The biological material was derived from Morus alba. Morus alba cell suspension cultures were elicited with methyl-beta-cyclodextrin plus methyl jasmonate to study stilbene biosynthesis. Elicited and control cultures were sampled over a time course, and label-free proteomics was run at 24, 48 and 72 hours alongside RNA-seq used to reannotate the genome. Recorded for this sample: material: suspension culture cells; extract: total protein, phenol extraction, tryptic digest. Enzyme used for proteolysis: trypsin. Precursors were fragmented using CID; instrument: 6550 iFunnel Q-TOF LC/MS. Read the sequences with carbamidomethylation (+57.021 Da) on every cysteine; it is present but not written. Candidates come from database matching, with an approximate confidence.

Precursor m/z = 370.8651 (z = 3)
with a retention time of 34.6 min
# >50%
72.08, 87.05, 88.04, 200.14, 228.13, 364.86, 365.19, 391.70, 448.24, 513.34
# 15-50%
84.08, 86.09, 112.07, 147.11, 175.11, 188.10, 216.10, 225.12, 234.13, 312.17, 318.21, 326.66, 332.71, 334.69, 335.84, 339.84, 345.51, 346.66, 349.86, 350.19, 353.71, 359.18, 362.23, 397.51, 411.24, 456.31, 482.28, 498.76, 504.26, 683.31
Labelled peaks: [(312.17, "y2 +HR"), (411.24, "y3 +V"), (482.28, "y4 +A"), (334.69, "y5++ +W"), (391.70, "y6++ +N"), (448.24, "y7++ +L"), (498.76, "y8++ +T"), (216.10, "b2 +NT"), (683.31, "b6-NH3"), (87.05, "a1"), (188.10, "a2"), (364.86, "p-H2O+++"), (365.19, "p-NH3+++"), (200.14, "int LN-CO"), (228.13, "int LN"), (72.08, "immonium V"), (86.09, "immonium L/I")]
Possible peptides:
1) NTLNWAVHR (confidence 0.99)
Modified residues: none
Chemical formula: C49H75N17O13
Matched intensity: 56%
Bonds covered: 7 of 8
Source protein: NADH dehydrogenase [ubiquinone] 1 beta subcomplex subunit 9 (L484_004478, W9R9D4)